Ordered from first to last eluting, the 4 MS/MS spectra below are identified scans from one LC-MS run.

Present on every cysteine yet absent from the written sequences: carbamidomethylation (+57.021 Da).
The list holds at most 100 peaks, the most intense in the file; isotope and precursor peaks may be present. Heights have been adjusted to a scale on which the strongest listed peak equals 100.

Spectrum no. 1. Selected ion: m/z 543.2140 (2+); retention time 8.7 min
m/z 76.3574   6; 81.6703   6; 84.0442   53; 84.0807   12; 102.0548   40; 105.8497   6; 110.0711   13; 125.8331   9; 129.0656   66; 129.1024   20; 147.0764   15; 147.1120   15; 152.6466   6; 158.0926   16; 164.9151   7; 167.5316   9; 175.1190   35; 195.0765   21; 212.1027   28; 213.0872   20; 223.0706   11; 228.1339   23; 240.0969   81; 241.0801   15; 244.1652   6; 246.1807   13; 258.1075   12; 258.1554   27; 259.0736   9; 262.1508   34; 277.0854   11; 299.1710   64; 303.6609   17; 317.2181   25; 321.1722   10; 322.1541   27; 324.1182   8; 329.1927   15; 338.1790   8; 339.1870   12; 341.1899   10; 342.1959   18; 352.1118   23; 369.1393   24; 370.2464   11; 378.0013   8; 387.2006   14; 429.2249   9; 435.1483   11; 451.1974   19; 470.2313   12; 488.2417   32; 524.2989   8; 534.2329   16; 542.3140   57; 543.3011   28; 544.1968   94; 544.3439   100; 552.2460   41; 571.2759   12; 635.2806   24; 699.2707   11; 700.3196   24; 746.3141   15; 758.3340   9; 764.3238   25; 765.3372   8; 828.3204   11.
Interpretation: EQEM[+15.9949]TEM[+15.9949]R [0.99]
Modified residues: oxidation on M4 and oxidation on M7; Precursor error: -2.8 ppm; Bond coverage: 6 of 7; Neutral mass: 1084.413 Da
Peak assignments:
m/z 84.0442: immonium E-H2O
m/z 102.0548: a1
m/z 158.0926: y1-NH3
m/z 175.1190: y1
m/z 240.0969: b2-H2O
m/z 241.0801: b2-NH3
m/z 258.1075: b2
m/z 258.1554: y2-CH4SO
m/z 322.1541: y2
m/z 369.1393: b3-H2O
m/z 387.2006: y3-CH4SO
m/z 451.1974: y3
m/z 534.2329: y4-H2O
m/z 552.2460: y4
m/z 635.2806: y5-CH4SO
m/z 699.2707: y5
m/z 764.3238: y6-CH4SO
m/z 828.3204: y6

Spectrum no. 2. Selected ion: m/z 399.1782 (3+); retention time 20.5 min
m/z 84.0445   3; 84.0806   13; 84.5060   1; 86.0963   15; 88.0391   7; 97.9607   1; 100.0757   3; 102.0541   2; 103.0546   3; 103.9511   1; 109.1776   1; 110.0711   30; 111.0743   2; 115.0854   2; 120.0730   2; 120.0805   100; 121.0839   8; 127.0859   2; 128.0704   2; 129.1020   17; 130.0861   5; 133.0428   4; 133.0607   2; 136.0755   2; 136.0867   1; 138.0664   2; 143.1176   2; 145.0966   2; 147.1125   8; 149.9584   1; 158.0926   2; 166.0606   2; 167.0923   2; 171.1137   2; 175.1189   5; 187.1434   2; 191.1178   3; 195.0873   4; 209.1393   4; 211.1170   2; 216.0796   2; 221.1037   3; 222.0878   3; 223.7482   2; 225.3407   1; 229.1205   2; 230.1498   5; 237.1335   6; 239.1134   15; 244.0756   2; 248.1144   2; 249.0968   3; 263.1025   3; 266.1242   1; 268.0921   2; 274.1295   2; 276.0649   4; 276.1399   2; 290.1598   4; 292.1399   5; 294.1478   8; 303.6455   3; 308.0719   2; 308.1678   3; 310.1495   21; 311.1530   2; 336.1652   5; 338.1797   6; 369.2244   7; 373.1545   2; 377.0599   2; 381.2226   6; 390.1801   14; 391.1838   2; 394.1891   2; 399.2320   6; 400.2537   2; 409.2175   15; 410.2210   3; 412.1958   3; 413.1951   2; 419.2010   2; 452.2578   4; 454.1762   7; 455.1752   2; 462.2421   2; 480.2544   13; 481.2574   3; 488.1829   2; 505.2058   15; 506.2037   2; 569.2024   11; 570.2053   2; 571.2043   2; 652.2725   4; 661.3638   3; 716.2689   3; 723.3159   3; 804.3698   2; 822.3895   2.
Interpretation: ATHVAFDCM[+15.9949]K [0.99]
Modified residues: oxidation on M9; Precursor error: -2.8 ppm; Bond coverage: 7 of 9; Neutral mass: 1194.513 Da
Peak assignments:
m/z 84.0806: immonium K-NH3
m/z 88.0391: immonium D
m/z 110.0711: immonium H
m/z 111.0743: immonium H 13C
m/z 120.0805: immonium F
m/z 121.0839: immonium F 13C
m/z 129.1020: y1-H2O
m/z 130.0861: y1-NH3
m/z 133.0428: immonium C(cam)
m/z 143.1176: internal-VA-CO
m/z 145.0966: a2
m/z 147.1125: y1
m/z 171.1137: internal-VA
m/z 209.1393: internal-HV-CO
m/z 211.1170: internal-TH-CO
m/z 221.1037: internal-TH-H2O
m/z 230.1498: y2-CH4SO
m/z 237.1335: internal-HV
m/z 239.1134: internal-TH
m/z 263.1025: internal-FD
m/z 276.0649: internal-DC
m/z 292.1399: b3-H2O
m/z 294.1478: y2
m/z 308.0719: internal-CM[+15.9949]
m/z 308.1678: internal-HVA
m/z 310.1495: b3
m/z 311.1530: b3 13C
m/z 338.1797: internal-THV
m/z 381.2226: a4
m/z 390.1801: y3-CH4SO
m/z 391.1838: y3-CH4SO 13C
m/z 409.2175: b4
m/z 410.2210: b4 13C
m/z 452.2578: a5
m/z 454.1762: y3
m/z 455.1752: y3 13C
m/z 462.2421: b5-H2O
m/z 480.2544: b5
m/z 481.2574: b5 13C
m/z 505.2058: y4-CH4SO
m/z 569.2024: y4
m/z 570.2053: y4 13C
m/z 652.2725: y5-CH4SO
m/z 716.2689: y5

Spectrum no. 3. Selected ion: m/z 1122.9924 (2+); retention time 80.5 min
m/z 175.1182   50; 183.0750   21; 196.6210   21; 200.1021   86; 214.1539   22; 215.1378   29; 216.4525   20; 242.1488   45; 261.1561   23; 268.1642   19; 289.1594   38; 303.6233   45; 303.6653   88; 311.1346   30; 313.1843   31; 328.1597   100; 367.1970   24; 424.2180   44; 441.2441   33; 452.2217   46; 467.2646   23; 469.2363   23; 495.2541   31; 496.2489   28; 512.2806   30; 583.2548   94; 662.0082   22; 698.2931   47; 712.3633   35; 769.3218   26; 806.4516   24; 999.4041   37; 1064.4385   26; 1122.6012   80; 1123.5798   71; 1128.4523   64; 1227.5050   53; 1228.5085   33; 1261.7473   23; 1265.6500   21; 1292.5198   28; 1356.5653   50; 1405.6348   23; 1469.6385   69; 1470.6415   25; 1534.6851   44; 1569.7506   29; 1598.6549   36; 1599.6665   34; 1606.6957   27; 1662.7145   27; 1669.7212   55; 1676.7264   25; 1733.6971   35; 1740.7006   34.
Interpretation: AQQLAAELEVEM[+15.9949]M[+15.9949]ADMYNR [0.99]
Modified residues: oxidation on M12 and oxidation on M13; Precursor error: -7.1 ppm; Bond coverage: 11 of 18; Neutral mass: 2243.970 Da
Peak assignments:
m/z 175.1182: y1
m/z 183.0750: b2-NH3
m/z 200.1021: b2
m/z 214.1539: internal-QL-CO
m/z 242.1488: internal-QL
m/z 289.1594: y2
m/z 311.1346: b3-NH3
m/z 313.1843: internal-QLA
m/z 328.1597: b3
m/z 424.2180: b4-NH3
m/z 441.2441: b4
m/z 452.2217: y3
m/z 495.2541: b5-NH3
m/z 512.2806: b5
m/z 583.2548: y4
m/z 698.2931: y5
m/z 712.3633: b7
m/z 769.3218: y6
m/z 1227.5050: y10-CH4SO
m/z 1228.5085: y10-CH4SO 13C
m/z 1469.6385: y12-CH4SO
m/z 1470.6415: y12-CH4SO 13C
m/z 1662.7145: b15
m/z 1669.7212: y14-CH4SO
m/z 1733.6971: y14

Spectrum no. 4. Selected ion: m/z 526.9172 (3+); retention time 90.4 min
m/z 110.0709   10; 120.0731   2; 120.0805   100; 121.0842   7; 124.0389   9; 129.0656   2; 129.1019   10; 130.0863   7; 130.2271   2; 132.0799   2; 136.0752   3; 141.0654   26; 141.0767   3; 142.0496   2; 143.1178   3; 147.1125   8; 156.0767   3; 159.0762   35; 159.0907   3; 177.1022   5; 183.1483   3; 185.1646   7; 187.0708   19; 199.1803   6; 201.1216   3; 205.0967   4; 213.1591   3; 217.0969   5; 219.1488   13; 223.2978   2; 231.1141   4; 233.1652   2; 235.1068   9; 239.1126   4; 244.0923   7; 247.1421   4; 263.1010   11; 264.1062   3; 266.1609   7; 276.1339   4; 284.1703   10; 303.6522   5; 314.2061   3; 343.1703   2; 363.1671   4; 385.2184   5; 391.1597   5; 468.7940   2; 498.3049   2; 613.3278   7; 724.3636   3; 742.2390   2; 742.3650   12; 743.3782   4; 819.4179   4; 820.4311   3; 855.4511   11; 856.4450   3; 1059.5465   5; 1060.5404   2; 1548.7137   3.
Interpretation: GEFDAGFIEDLTHK [0.99]
Modified residues: none; Precursor error: -4.1 ppm; Bond coverage: 9 of 13; Neutral mass: 1577.730 Da
Peak assignments:
m/z 110.0709: immonium H
m/z 120.0805: immonium F
m/z 121.0842: immonium F 13C
m/z 129.0656: internal-AG
m/z 129.1019: y1-H2O
m/z 130.0863: y1-NH3
m/z 147.1125: y1
m/z 159.0762: a2
m/z 177.1022: internal-GF-CO
m/z 187.0708: b2
m/z 205.0967: internal-GF
m/z 235.1068: internal-FD-CO
m/z 239.1126: internal-TH
m/z 244.0923: internal-DAG
m/z 263.1010: internal-FD
m/z 264.1062: internal-FD 13C
m/z 266.1609: y2-H2O
m/z 276.1339: internal-AGF
m/z 284.1703: y2
m/z 385.2184: y3
m/z 391.1597: internal-FDAG
m/z 498.3049: y4
m/z 613.3278: y5
m/z 724.3636: y6-H2O
m/z 742.3650: y6
m/z 855.4511: y7
m/z 1059.5465: y9
m/z 1060.5404: y9 13C

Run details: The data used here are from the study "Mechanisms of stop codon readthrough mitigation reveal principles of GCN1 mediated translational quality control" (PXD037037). The study covers Caenorhabditis elegans and Homo sapiens. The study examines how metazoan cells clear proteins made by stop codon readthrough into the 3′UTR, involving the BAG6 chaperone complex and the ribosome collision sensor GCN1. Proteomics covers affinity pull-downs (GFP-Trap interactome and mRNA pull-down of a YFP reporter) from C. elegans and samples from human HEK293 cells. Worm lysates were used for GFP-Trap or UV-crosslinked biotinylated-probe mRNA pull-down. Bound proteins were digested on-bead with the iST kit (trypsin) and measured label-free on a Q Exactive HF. The sample was digested using trypsin. Fragmentation: HCD; instrument: Q Exactive HF.